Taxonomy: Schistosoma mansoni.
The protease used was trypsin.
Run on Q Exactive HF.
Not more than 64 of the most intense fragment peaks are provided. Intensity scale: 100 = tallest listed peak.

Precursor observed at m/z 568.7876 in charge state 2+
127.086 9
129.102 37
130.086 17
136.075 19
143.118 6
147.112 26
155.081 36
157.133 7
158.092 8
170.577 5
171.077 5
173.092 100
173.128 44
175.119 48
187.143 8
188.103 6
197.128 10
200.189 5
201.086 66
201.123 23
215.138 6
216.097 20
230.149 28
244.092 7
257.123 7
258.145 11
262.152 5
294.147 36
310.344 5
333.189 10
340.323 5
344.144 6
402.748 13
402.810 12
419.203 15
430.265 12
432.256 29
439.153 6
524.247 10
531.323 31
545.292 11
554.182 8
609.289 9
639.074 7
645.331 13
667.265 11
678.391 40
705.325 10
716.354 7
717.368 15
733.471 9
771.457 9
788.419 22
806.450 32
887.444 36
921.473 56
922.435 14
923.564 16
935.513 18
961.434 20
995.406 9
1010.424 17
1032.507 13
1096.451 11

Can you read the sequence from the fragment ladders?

For precursor m/z 568.7876 and charge 2+: neutral mass 1135.561 Da.

The y ions, taken from the C-terminus, build up from water plus a proton (19.018):
y1 175.119: +156.101 = R
y2 262.152: +87.033 = S
y3 333.189: +71.037 = A
y4 432.256: +99.067 = V
y5 531.323: +99.067 = V
y6 678.391: +147.068 = F
y7 806.450: +128.059 = Q
y8 921.473: +115.023 = D
From: last y ion; to: whole peptide (MH+); difference: 215.09 = possibly N + T, or Q + S (order not shown)

Beginning at a proton (1.007), read the b ions from the N-terminus:
b2 216.097: +215.090 = possibly N + T, or Q + S (order not shown)
b? 705.325: +489.228 = an unread stretch

These singly charged ions give only part of the sequence: (215.090 Da)DQFVVASR.

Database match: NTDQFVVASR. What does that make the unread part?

Gap 215.090 -> NT (215.091)
Its calculated mass is 1135.562 Da, and the precursor gives 1135.561.

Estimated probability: 0.99
Fragment ions:
921.47	y8
175.12	y1
678.39	y6
806.45	y7
531.32	y5
432.26	y4
216.10	b2
258.15	internal VAS
705.33	b6
333.19	y3
158.09	y1-NH3
188.10	a2
262.15	y2